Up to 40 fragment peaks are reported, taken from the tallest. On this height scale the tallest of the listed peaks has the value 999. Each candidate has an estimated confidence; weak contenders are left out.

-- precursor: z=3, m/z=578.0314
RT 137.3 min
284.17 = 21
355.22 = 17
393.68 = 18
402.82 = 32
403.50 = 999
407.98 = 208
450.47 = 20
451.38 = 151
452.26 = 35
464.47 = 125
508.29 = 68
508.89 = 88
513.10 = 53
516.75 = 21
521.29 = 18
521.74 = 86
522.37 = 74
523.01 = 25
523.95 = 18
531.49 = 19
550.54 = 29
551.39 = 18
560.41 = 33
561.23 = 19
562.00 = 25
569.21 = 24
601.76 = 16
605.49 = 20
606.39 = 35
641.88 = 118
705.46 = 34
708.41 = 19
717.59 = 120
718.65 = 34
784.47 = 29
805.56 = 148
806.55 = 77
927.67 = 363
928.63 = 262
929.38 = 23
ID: (tmtpro)-LLWPLPWAK(tmtpro)
How sure: near certain, 99%
Modified residues: a TMTpro tag on the N-terminus and a TMTpro tag on K9
Molecular formula: C75[13C]14H136N14[15N]4O16
Calculated mass: 1731.0733 Da
Error: -0.5 ppm
Explained intensity: 81%
Cleavages seen: 7 of 8
Observed mass: 1731.072 Da
Peak identities: 451.38 y1, 522.37 y2, 805.56 y4, 403.50 y4++, 508.29 y6++, 531.49 b2, 717.59 b3, 407.98 b4++, 927.67 b5, 464.47 b5++, 513.10 b6++, 641.88 b8++, 452.26 y1 isotope, 718.65 b3 isotope, 806.55 y4 isotope, 928.63 b5 isotope

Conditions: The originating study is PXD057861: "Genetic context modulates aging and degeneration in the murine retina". Organism(s): Mus musculus. Proteomics part of a multi-omics study of retinal aging across nine genetically diverse mouse strains (C57BL/6J, 129S1/SvImJ, NZO/HlLtJ, WSB/EiJ, CAST/EiJ, PWK/PhJ, NOD/ShiLtJ, A/J, BALB/cJ) at 4, 12 and 18+ months in both sexes. Retinal samples were randomized into TMTpro 16-plex multiplexes with a pooled carrier channel, so each run mixes strains and ages. Conditions of this sample: material: retina; mixed conditions: nine mouse strains at 4, 12 and 18 months, both sexes, plus pooled carrier channel. The proteins underwent trypsin digestion. Recorded with CID fragmentation (instrument: Orbitrap Eclipse). Fragment tolerance: 0.5 m/z.